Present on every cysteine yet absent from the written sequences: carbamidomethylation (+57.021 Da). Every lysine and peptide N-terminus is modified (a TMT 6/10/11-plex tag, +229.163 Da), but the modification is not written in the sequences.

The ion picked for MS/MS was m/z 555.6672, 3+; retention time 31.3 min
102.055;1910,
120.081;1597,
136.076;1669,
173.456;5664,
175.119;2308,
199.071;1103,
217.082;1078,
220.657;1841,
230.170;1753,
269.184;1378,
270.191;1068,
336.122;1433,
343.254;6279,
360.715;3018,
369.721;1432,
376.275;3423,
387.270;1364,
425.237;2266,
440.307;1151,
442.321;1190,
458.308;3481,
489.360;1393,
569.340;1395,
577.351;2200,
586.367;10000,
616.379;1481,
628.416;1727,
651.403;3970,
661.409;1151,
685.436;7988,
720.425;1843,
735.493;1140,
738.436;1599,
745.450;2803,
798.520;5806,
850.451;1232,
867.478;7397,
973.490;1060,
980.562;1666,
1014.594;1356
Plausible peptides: {"LPPNSELVQAVLR": "very strong, 99%"}
PTMs: only the fixed ones
Molecular formula: C72[13C]4H130N19[15N]O21
Theoretical neutral mass: 1663.9824 Da
Intensity explained: 63%
Measured neutral mass: 1663.980 Da
Peak identities:
* 102.055 = imm(E)
* 175.119 = y_1
* 199.071 = int(SE-H2O)
* 217.082 = int(SE)
* 230.170 = whole tag
* 270.191 = y_2-H2O
* 343.254 = b_1
* 387.270 = y_3
* 440.307 = b_2
* 458.308 = y_4
* 569.340 = y_5-NH3
* 586.367 = y_5
* 651.403 = b_4
* 685.436 = y_6
* 720.425 = b_5-H2O
* 738.436 = b_5
* 798.520 = y_7
* 850.451 = b_6-NH3
* 867.478 = b_6
* 980.562 = b_7
* 1014.594 = y_9

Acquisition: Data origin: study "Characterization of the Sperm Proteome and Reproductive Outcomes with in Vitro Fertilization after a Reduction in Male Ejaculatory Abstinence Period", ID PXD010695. The sample was taken from Homo sapiens. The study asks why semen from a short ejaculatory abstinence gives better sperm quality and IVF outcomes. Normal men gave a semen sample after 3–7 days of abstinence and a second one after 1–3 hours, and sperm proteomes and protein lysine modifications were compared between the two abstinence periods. Sample details: material: sperm from semen; clinical group: normal. Protease for the digest: trypsin. Instrument = Orbitrap Fusion; fragmentation = HCD.